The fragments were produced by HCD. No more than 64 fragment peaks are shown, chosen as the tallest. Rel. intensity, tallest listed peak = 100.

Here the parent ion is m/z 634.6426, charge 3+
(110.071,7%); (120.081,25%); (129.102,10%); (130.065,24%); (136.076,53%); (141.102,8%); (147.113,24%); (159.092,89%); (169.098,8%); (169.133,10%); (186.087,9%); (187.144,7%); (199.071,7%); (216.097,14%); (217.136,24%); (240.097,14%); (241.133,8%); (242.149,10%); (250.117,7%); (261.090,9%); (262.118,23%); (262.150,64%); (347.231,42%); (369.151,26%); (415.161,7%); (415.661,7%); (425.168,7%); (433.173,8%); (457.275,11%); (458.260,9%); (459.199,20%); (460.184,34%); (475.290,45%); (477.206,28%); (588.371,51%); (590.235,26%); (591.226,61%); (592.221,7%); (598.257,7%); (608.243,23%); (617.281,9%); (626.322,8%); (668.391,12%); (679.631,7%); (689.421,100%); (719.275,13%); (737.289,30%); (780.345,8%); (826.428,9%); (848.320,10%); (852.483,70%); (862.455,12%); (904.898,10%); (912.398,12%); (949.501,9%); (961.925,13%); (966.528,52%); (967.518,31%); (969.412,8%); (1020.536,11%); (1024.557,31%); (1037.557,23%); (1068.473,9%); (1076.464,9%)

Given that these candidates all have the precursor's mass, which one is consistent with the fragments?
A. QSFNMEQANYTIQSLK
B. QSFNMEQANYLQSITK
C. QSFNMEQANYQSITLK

Final answer: A, QSFNMEQANYTIQSLK. b and y ions matched: 12 for A, 9 for B and 9 for C.

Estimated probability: 0.99
Fragment assignments: 120.081 [imm. F], 129.102 [y1-H2O], 136.076 [imm. Y], 147.113 [y1], 186.087 [int. AN], 199.071 [b2-NH3], 216.097 [b2], 242.149 [int. IQ], 261.090 [int. ME], 262.118 [int. FN], 347.231 [y3], 457.275 [y4-H2O], 458.260 [y4-NH3], 459.199 [b4-H2O], 460.184 [b4-NH3], 475.290 [y4], 477.206 [b4], 588.371 [y5], 590.235 [b5-H2O], 591.226 [b5-NH3], 608.243 [b5], 689.421 [y6], 719.275 [b6-H2O], 737.289 [b6], 848.320 [b7-NH3], 852.483 [y7], 949.501 [y8-NH3], 966.528 [y8], 1020.536 [y9-NH3], 1037.557 [y9]